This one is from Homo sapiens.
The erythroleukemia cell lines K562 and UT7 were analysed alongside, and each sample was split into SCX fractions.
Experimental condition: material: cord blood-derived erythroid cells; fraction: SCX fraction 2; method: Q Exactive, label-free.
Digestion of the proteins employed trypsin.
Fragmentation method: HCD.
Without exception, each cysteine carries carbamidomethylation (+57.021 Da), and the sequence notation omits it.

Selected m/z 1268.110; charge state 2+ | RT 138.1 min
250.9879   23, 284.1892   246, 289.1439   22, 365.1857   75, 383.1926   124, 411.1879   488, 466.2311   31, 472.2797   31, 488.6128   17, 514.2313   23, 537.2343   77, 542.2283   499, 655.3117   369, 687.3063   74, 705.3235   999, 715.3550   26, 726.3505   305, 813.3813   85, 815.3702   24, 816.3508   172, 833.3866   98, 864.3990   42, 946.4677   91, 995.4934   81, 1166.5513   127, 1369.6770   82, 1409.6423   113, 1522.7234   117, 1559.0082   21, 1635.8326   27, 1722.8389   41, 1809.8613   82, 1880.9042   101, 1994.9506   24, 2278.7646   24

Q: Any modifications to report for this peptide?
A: Yes: cyclisation to pyroglutamate on the N-terminus.

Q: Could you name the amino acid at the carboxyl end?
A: K, lysine.

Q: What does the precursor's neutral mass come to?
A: 2534.205 Da, calculated as (m/z − 1.00728) × 2.

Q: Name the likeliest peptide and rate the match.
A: (pyro)-QEGLMIASSLLNEGYLQPAGDMSK - 99%

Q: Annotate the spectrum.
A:
- 705.3235: y7
- 542.2283: b5
- 411.1879: b4
- 655.3117: b6
- 726.3505: b7
- 816.3508: y8-NH3
- 1166.5513: y11
- 383.1926: a4
- 1522.7234: y14
- 1409.6423: y13
- 1880.9042: y18
- 833.3866: y8
- 946.4677: y9
- 813.3813: b8
- 1369.6770: b13
- 1809.8613: y17
- 995.4934: b10-H2O
- 537.2343: y5
- 365.1857: y3
- 1722.8389: y16
- 815.3702: y8-H2O
- 514.2313: a5